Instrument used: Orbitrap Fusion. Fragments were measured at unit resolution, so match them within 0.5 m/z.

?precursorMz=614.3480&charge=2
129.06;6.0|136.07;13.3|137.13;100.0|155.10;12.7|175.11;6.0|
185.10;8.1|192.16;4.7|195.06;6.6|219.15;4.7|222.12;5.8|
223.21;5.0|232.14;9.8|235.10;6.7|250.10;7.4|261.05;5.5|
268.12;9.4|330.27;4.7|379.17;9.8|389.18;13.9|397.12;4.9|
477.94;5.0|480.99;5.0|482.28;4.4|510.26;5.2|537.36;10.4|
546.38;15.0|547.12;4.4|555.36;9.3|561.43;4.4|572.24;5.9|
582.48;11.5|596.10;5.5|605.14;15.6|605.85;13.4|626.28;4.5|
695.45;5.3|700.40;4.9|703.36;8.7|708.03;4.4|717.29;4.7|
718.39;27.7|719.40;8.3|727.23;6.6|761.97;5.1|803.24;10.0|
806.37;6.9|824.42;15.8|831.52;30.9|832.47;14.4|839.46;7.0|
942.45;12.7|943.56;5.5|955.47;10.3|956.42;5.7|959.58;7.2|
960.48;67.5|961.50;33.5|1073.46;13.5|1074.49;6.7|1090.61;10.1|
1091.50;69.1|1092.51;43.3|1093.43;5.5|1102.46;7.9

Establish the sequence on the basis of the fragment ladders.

The precursor ion (m/z 614.3480, charge 2+) has a neutral mass of 1226.681 Da.

y ladder, read from the C-terminal end, beginning with water plus a proton (19.018):
y(n) 155.10: +136.08 = an open gap
y(n) 389.18: +234.08 = a gap that could be A + Y, or F + S, or H + P, or M(+15.99) + S
y(n) 555.36: +166.18 = an open gap
y(n) 718.39: +163.03 = Y
y(n) 831.52: +113.13 = L/I
y(n) 960.48: +128.96 = E
y(n) 1091.50: +131.02 = M
Remaining mass between the last y ion and MH+: 136.19 = an open gap

b ions: N-terminus first, starting mass one proton (1.007):
b(n) 268.12: +267.11 = an open gap
b(n) 397.12: +129.00 = E
b(n) 510.26: +113.14 = L/I
b(n) 839.46: +329.20 = an open gap
b(n) 1073.46: +234.00 = a gap that could be A + Y, or F + S, or H + P, or M(+15.99) + S
Delta mass, final b ion to full peptide (MH+ minus water): 136.22 = an open gap

Combined: <136.19>MELY<166.18><234.00><136.08>. These steps give only the mass of each gap. Any L could be I.

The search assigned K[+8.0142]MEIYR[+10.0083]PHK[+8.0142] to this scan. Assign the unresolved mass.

K[+8.0142] accounts for the 136.19 gap (calc. 136.109).
R[+10.0083] accounts for the 166.18 gap (calc. 166.109).
PH accounts for the 234.00 gap (calc. 234.112).
K[+8.0142] accounts for the 136.08 gap (calc. 136.109).
Total: 1226.680 Da calculated, 1226.681 Da from the precursor.

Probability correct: 99%
Interpreted peaks:
155.10 y1
389.18 y3
555.36 y4
718.39 y5
831.52 y6
960.48 y7
1091.50 y8
546.38 y8^2
268.12 b2
397.12 b3
510.26 b4
839.46 b6
1073.46 b8
137.13 y1-18
700.40 y5-18
942.45 y7-18
250.10 b2-18
379.17 b3-18
482.28 a4
605.14 p-18^2
136.07 imm(Y)
719.40 y5 isotope
832.47 y6 isotope
961.50 y7 isotope
1092.51 y8 isotope